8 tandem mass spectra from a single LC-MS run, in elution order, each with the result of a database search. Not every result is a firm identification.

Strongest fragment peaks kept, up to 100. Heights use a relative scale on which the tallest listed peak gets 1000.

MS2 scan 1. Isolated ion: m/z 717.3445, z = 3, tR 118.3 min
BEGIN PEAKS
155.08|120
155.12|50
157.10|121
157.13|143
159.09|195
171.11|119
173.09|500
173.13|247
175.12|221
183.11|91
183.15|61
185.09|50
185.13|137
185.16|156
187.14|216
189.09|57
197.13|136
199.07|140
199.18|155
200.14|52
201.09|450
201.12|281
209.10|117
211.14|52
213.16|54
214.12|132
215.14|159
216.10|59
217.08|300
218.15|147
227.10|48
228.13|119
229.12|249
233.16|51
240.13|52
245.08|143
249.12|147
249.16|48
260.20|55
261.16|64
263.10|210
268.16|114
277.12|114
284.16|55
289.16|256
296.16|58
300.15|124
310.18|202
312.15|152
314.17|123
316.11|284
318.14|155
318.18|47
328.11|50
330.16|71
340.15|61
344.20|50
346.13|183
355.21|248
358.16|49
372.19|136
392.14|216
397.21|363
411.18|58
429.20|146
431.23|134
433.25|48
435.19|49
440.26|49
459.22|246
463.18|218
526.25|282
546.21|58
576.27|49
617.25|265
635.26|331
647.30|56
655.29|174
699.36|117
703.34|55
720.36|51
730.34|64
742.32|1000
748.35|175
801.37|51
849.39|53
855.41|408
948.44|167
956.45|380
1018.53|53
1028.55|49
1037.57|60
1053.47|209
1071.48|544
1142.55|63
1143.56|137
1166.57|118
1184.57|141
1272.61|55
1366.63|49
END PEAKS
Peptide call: EVEAVDSEYQLARPSDANR picked at isotope +1
Reliability: 0.30
Other contenders: [Carbamidomethyl]-VLQDQVDELQSELEEYR (0.30)
Observed mass: 2149.012 Da (M+1 peak)
Ion assignments (best match): 201.12 [a2] | 289.16 [y2] | 229.12 [b2] | 175.12 [y1] | 429.20 [b4] | 340.15 [b3-H2O] | 411.18 [b4-H2O] | 358.16 [b3]

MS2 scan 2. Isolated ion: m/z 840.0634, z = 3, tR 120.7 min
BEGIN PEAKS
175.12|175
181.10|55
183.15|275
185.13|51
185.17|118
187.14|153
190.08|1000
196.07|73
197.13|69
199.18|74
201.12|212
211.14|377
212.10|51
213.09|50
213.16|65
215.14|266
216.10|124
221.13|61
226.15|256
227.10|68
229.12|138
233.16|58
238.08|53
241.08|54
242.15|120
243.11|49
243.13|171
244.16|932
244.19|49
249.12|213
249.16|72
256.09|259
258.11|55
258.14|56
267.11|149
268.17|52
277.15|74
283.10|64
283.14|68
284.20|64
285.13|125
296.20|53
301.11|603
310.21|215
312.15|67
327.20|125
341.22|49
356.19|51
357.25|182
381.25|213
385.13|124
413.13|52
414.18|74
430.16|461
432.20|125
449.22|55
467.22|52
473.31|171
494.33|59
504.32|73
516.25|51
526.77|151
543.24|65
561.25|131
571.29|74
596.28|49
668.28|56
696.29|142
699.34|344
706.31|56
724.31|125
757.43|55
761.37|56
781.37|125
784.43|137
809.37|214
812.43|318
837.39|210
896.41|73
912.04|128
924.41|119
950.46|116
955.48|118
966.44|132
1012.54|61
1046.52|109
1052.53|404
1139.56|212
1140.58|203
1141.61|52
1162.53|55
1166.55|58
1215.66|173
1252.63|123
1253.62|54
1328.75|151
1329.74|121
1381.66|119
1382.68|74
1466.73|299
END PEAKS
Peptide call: [Carbamidomethyl]-DQELYFFHELSPGSC[Carbamidomethyl]FFLPK
Reliability: 0.70
Observed mass: 2517.168 Da
Ion assignments: 244.16 [y2] | 301.11 [b2] | 430.16 [b3] | 1052.53 [y9] | 226.15 [y2-H2O] | 1139.56 [y10] | 357.25 [y3] | 526.77 [y9 2+] | 561.25 [internal FFHE] | 432.20 [internal FFH] | 1252.63 [y11] | 955.48 [y8] | 414.18 [internal FHE] | 504.32 [y4] | 543.24 [b4] | 283.10 [b2-H2O] | 706.31 [b5] | 467.22 [internal HELS] | 413.13 [b3-NH3]

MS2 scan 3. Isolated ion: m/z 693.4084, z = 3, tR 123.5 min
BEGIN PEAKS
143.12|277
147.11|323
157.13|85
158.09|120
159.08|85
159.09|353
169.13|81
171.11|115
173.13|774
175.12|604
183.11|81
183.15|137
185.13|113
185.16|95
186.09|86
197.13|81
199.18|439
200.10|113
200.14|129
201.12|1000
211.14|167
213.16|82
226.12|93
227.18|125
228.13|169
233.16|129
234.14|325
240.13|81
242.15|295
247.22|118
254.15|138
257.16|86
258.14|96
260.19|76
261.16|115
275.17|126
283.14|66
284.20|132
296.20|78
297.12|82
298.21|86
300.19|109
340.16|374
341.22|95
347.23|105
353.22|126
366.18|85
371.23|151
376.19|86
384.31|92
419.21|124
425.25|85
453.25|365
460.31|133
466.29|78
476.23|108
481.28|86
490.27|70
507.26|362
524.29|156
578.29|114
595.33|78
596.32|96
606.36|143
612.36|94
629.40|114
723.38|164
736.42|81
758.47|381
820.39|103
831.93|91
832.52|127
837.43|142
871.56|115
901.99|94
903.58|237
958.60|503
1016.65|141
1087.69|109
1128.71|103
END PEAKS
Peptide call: [Carbamidomethyl]-GPQLAAQNLGISLANLLLSK
Reliability: 0.75
Observed mass: 2077.203 Da
Ion assignments: 958.60 [y9] | 758.47 [y7] | 340.16 [b3] | 453.25 [b4] | 507.26 [b5-NH3] | 234.14 [y2] | 147.11 [y1] | 723.38 [b7] | 524.29 [b5] | 371.23 [y7-NH3 2+] | 837.43 [b8] | 460.31 [y4] | 284.20 [internal LGI] | 871.56 [y8] | 578.29 [b6-NH3] | 347.23 [y3] | 1128.71 [y11] | 820.39 [b8-NH3] | 258.14 [internal GIS] | 341.22 [internal NLL] | 481.28 [internal PQLAA] | 425.25 [a4] | 240.13 [internal GIS-H2O]

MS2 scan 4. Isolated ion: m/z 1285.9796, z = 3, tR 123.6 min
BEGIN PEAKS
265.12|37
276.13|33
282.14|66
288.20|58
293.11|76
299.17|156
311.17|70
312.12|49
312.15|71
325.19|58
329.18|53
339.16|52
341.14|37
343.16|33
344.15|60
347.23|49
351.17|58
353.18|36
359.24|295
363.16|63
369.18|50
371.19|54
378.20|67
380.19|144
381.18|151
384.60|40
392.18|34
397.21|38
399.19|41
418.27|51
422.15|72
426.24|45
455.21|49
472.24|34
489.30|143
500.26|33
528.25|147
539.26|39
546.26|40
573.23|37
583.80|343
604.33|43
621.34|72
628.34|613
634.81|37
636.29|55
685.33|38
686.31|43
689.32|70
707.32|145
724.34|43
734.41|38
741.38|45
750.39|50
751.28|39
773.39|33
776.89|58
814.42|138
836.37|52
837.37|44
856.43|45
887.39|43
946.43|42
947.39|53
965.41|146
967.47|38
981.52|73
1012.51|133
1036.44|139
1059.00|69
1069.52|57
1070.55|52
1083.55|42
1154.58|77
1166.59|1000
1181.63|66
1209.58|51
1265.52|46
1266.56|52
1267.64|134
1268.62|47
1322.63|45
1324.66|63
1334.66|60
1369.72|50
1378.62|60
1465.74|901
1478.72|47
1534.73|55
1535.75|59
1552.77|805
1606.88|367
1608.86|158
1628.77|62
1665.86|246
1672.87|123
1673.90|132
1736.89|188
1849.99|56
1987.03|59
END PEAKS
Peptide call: QISSFC[Carbamidomethyl]SIDC[Carbamidomethyl]TTILQLHEIPSLQSIYTLDAAISK picked at isotope +3
Reliability: 0.35
Other contenders: QISSFC[Carbamidomethyl]SIDC[Carbamidomethyl]TTILQ[Deamidated]LHEIPSLQSIYTLDAAISK picked at isotope +2 (0.35); QISSFC[Carbamidomethyl]SIDC[Carbamidomethyl]TTILQLHEIPSLQ[Deamidated]SIYTLDAAISK picked at isotope +2 (0.20)
Taxon: Homo sapiens
Observed mass: 3854.917 Da (M+3 peak)
Ion assignments (best match): 1465.74 [y26 2+] | 1606.88 [y15] | 489.30 [y5] | 981.52 [y9] | 312.15 [b3-NH3] | 311.17 [b3-H2O] | 1059.00 [b18-NH3 2+] | 1181.63 [y11] | 329.18 [b3] | 418.27 [y4] | 347.23 [y3] | 604.33 [y6] | 399.19 [b4-NH3] | 546.26 [b5-NH3]

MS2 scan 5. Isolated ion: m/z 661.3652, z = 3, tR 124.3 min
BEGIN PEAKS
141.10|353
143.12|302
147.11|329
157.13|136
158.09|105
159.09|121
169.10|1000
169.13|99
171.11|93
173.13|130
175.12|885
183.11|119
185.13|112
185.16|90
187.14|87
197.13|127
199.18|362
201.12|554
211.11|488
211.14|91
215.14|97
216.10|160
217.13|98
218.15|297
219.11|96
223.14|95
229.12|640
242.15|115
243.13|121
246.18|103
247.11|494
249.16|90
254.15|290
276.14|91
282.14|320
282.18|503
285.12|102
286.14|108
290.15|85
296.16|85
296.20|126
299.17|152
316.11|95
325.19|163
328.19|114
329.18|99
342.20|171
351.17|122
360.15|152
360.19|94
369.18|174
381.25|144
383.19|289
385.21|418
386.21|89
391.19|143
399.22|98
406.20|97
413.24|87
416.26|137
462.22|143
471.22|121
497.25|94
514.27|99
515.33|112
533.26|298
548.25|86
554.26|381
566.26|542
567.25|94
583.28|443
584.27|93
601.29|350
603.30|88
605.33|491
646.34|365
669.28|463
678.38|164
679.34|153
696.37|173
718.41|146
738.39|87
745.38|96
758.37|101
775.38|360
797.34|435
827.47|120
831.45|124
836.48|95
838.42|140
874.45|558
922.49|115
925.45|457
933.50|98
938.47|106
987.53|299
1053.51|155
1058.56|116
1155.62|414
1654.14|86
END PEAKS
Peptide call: [Carbamidomethyl]-QLSQSLLPAIVELAEDAK
Reliability: 0.75
Observed mass: 1981.074 Da
Ion assignments: 874.45 [y8] | 201.12 [y2-NH3] | 282.18 [internal LPA] | 583.28 [b5-H2O] | 1155.62 [y11] | 646.34 [y6] | 775.38 [y7] | 601.29 [b5] | 147.11 [y1] | 282.14 [b2-NH3] | 987.53 [y9] | 533.26 [y5] | 218.15 [y2] | 369.18 [b3-NH3] | 696.37 [b6-H2O] | 342.20 [internal IVE] | 299.17 [b2] | 381.25 [internal PAIV] | 462.22 [y4] | 827.47 [b7] | 1058.56 [y10] | 158.09 [a1] | 758.37 [y7-NH3] | 329.18 [internal LSQ] | 514.27 [b4] | 316.11 [internal AED] | 584.27 [b5-NH3] | 386.21 [b3] | 413.24 [internal AIVE]

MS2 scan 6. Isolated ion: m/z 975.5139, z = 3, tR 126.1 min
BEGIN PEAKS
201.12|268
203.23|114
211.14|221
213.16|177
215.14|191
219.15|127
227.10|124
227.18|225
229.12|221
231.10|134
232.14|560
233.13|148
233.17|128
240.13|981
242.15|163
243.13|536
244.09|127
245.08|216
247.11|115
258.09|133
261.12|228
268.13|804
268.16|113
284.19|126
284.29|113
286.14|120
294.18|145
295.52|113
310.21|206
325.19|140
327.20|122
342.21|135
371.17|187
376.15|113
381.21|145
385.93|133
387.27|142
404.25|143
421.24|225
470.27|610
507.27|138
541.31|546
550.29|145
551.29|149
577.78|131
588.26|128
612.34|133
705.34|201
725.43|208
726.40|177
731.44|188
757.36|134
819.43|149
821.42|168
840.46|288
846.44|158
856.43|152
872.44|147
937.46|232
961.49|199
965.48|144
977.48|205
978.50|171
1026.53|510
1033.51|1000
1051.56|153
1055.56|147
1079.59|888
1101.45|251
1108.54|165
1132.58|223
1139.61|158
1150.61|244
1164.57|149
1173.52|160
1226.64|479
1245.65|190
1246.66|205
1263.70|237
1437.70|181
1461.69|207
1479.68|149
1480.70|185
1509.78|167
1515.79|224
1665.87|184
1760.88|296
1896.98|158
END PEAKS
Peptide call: LLPDGC[Carbamidomethyl]TLIVGGEASTLSIWDLAAPTPR picked at isotope +1
Reliability: 0.90
Modifications: carbamidomethylation on C6
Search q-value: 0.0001
Taxon: Homo sapiens
Observed mass: 2923.520 Da (M+1 peak)
Ion assignments: 470.27 [y4] | 541.31 [y5] | 1026.53 [y9] | 1226.64 [y11] | 840.46 [y8] | 227.18 [b2] | 421.24 [b4-H2O] | 725.43 [y7] | 1509.78 [y14-H2O] | 1139.61 [b11] | 757.36 [b7] | 612.34 [y6]

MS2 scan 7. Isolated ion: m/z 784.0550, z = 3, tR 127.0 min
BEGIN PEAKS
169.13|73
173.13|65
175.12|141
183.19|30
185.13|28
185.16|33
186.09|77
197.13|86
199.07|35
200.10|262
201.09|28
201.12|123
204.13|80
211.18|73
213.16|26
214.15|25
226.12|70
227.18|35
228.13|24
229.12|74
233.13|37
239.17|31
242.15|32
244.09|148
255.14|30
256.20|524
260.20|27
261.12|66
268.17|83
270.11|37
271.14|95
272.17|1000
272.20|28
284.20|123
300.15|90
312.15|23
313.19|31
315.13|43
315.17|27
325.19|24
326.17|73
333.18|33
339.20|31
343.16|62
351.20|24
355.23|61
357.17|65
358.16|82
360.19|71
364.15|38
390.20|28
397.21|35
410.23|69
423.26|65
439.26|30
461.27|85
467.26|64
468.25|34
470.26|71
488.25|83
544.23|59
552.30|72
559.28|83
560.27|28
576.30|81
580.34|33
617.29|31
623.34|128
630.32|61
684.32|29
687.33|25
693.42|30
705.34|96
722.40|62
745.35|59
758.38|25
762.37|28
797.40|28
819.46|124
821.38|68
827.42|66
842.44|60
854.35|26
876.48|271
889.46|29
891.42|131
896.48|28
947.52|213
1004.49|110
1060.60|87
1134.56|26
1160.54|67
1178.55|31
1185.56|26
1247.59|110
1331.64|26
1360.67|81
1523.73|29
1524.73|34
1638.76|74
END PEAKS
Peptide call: [Carbamidomethyl]-ILADLEDYLNELWEDKEGK
Reliability: 0.70
Observed mass: 2349.143 Da
Ion assignments: 256.20 [a2] | 891.42 [y7] | 284.20 [b2] | 1004.49 [y8] | 1247.59 [y10] | 705.34 [y6] | 300.15 [internal LAD] | 461.27 [y4] | 1360.67 [y11] | 576.30 [y5] | 204.13 [y2] | 1638.76 [y13] | 470.26 [b4] | 827.42 [b7] | 357.17 [internal LNE] | 355.23 [b3] | 1524.73 [y12 M+1] | 333.18 [y3] | 1523.73 [y12] | 762.37 [y12 2+] | 315.17 [y3-H2O] | 687.33 [y6-H2O]

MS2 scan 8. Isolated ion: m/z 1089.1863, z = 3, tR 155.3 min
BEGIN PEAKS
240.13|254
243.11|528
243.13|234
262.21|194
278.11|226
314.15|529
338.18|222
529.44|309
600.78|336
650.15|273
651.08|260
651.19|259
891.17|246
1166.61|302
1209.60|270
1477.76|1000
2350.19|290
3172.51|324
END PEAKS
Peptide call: TLQEVLTMEYRLSQAC[Carbamidomethyl]MRGHDFHEGVR picked at isotope +2
Reliability: 0.40
Other contenders: TLQEVLTMEYRLSQ[Deamidated]AC[Carbamidomethyl]MRGHDFHEGVR picked at isotope +1 (0.05); TLQ[Deamidated]EVLTMEYRLSQAC[Carbamidomethyl]MRGHDFHEGVR picked at isotope +1 (0.05)
Observed mass: 3264.537 Da (M+2 peak)
Ion assignments (best match): 1477.76 [b12] | 1209.60 [y10]

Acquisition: The sample originates from Homo sapiens. Experimental condition: strain: UM-UC-3; material: cultured cells; genotype: HDAC5 overexpression (lentiviral); health: urothelial carcinoma; medium: DMEM GlutaMAX with 10% fetal calf serum. Proteins were cut into peptides with trypsin. The peptide ions were fragmented by HCD; the mass spectrometer was Q Exactive.